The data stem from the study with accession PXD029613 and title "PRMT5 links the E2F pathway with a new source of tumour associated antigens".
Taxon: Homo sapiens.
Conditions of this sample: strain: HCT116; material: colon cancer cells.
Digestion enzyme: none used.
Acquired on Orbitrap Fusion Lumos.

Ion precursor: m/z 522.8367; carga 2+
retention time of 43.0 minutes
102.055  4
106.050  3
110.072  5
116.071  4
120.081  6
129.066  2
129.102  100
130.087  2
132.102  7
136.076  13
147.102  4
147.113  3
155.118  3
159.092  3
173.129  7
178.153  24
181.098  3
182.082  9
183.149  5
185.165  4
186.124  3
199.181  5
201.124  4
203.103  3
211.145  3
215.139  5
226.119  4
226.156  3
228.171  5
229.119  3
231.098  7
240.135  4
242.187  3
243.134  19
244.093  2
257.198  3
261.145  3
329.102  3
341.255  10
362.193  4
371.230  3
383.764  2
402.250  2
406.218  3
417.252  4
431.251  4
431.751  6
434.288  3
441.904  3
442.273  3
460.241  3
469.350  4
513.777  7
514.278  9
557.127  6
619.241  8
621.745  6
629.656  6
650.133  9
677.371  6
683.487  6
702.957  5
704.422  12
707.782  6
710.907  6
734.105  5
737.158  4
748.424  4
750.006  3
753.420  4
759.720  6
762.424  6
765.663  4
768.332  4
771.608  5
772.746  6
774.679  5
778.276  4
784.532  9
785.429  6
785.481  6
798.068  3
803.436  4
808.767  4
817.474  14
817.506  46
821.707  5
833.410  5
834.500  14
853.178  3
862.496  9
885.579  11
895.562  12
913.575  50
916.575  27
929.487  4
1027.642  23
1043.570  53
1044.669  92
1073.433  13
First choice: KVIKTLTEI
Conf.: very strong
Matched intensity: 36%; Backbone bonds with an ion: 7 of 8; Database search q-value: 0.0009; Protein match: Syntaxin-binding protein 1 (STXBP1, P61764); Residues: 125-133; Measured neutral mass: 1043.659 Da
Ions assigned:
imm(E) 102.055
y1 132.102
b2-17 211.145
b2 228.171
y2-18 243.134
y2 261.145
b3 341.255
y3 362.193
b7-18^2 383.764
b4 469.350
b6 683.487
y6 704.422
b7 784.532
y7 817.506
a8 885.579
b8-18 895.562
b8 913.575
y8 916.575
precursor 1044.669